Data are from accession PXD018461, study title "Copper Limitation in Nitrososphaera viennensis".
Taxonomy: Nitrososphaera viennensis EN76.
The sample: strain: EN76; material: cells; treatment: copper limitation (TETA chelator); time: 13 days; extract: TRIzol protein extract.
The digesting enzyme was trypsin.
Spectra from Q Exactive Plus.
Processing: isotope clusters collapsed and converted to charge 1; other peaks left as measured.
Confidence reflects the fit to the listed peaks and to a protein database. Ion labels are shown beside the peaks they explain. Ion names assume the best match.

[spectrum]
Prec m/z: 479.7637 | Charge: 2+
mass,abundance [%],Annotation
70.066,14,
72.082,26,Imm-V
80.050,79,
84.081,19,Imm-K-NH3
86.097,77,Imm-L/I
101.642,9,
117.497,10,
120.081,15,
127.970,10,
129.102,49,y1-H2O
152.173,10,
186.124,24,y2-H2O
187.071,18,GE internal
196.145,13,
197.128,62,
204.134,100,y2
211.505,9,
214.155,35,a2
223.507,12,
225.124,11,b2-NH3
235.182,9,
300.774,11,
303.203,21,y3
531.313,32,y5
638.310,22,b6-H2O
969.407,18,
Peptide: QLGEDLVGK
Confidence: 90%
Not ruled out: n/a
PTMs: none | Elemental formula: C41H71N11O15 | Precursor error: -0.3 ppm | Matched intensity: 60% | Cleavages seen: 3 of 8 | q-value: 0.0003 | Protein: Aspartate--tRNA(Asp) ligase (aspS1, A0A060HLS2) | Protein positions: 12-20 | Order taken from the database: Q1-E4, D5-L6, G8-K9